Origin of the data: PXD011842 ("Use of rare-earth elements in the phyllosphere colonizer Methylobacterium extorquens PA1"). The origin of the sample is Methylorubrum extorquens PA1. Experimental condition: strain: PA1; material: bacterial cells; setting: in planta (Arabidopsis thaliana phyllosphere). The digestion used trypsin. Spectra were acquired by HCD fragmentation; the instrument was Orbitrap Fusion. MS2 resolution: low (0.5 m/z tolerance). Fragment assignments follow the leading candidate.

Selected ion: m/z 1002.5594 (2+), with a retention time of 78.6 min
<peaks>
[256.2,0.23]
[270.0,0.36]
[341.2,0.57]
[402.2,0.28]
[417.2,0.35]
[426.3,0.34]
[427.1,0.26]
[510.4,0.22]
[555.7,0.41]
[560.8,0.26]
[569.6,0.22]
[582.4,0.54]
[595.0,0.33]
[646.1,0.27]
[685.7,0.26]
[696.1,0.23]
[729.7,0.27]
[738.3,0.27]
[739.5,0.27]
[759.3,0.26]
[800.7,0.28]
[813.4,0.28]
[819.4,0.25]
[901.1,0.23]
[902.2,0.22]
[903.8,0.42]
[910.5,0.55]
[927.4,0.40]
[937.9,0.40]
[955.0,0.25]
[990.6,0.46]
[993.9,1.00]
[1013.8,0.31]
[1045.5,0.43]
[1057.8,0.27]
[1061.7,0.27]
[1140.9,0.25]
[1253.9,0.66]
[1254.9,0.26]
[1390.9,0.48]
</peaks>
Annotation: y8 800.7 | y12 1253.9 | y13 1390.9 | y13(2+) 696.1 | y17(2+) 903.8 | b4 341.2 | prec-H2O(2+) 993.9 | y12+i 1254.9
Shortlist:
1) VVAAIC[Carbamidomethyl]HGPWLLIEAGAVK [good, 90%]
Intensity explained: 28%; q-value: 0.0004; Residues the ladder does not order: I5-C6, G8-L11, L12-K19